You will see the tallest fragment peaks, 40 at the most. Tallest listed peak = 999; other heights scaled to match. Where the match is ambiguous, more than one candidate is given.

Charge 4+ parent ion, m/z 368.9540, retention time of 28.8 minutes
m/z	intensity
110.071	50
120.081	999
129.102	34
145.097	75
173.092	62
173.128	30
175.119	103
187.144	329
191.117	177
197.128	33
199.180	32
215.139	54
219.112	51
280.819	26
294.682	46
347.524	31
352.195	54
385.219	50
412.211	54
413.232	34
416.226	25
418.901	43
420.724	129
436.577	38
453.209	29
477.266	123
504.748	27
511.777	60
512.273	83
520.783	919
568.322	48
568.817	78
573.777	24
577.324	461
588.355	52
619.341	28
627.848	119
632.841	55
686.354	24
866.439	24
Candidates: {"FATLSLHDRKER": "99%"}
Formula: C64H105N21O19
Monoisotopic mass: 1471.7896 Da
Matched intensity: 91%
Bond coverage: 8 of 11
Neutral mass: 1471.787 Da
Identified fragments: 175.12 y(1); 588.36 y(4); 294.68 y(4)²⁺; 352.20 y(5)²⁺; 420.72 y(6)²⁺; 280.82 y(6)³⁺; 477.27 y(7)²⁺; 520.78 y(8)²⁺; 347.52 y(8)³⁺; 577.32 y(9)²⁺; 385.22 y(9)³⁺; 627.85 y(10)²⁺; 418.90 y(10)³⁺; 219.11 b(2); 686.35 y(5)-NH3; 412.21 y(6)-NH3²⁺; 511.78 y(8)-H2O²⁺; 568.32 y(9)-H2O²⁺; 512.27 b(9)-H2O²⁺; 191.12 a(2); 145.10 int AT-CO; 173.09 int AT; 187.14 int TL-CO; 197.13 int TL-H2O; 215.14 int TL; 453.21 int SLHD; 110.07 Imm-H; 120.08 Imm-F

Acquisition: organism=Homo sapiens. Proteins were subjected to digestion with trypsin. Frag. method: HCD.